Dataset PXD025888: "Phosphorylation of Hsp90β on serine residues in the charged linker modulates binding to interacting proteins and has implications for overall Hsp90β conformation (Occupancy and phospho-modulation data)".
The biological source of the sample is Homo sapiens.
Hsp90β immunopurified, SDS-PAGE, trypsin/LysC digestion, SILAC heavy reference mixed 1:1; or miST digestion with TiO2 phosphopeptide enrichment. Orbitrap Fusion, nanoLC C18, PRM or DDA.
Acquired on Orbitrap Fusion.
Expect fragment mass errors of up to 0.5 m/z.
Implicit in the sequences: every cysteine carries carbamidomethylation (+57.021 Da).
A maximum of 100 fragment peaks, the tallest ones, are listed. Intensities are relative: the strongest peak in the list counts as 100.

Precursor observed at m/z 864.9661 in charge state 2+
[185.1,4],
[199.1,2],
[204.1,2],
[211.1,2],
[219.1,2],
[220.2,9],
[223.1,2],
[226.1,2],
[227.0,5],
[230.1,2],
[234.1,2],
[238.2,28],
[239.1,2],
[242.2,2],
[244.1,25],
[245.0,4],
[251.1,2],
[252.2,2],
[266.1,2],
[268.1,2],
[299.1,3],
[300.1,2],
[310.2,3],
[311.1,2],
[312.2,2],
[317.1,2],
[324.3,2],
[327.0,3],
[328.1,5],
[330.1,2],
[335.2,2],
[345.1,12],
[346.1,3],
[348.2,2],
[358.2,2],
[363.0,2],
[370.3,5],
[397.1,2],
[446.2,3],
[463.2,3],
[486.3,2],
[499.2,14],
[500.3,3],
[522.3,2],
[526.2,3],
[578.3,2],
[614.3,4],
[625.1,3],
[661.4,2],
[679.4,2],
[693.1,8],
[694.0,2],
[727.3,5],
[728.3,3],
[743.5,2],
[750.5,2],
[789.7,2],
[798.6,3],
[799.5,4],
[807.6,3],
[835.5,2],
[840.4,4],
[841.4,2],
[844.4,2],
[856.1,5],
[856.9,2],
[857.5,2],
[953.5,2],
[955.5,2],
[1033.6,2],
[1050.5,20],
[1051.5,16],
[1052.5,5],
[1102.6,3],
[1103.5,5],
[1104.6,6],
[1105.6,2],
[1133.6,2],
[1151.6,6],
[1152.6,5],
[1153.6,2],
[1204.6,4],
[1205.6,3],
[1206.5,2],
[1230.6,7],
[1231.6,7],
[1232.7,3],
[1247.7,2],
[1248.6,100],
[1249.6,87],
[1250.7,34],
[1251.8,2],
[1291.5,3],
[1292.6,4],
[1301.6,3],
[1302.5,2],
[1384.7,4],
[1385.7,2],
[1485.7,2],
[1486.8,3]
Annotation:
- 185.1: y1
- 226.1: b2-H2O
- 227.0: b2-NH3
- 244.1: b2
- 327.0: b3-H2O
- 328.1: b3-NH3
- 345.1: b3
- 370.3: y3
- 463.2: b4-H2O
- 499.2: y4
- 500.3: y4 isotope
- 578.3: b5
- 614.3: y5
- 661.4: b6-H2O
- 693.1: y12^2+
- 727.3: y6
- 728.3: y6 isotope
- 807.6: y14^2+
- 840.4: y7
- 841.4: y7 isotope
- 856.1: p-H2O^2+
- 1050.5: y9
- 1051.5: y9 isotope
- 1151.6: y10
- 1152.6: y10 isotope
- 1248.6: y11
- 1249.6: y11 isotope
- 1384.7: y12
- 1385.7: y12 isotope
- 1485.7: y13
Match: DQTK(+8.01)PTPLILDEQGR(+10.01)
Match probability: 99%
Error: +0.2 ppm; Matched intensity: 60%; Bond coverage: 12 of 14; Species: Homo sapiens; Observed mass: 1727.918 Da; Order not shown by the fragments: P7-L8, Q13-G14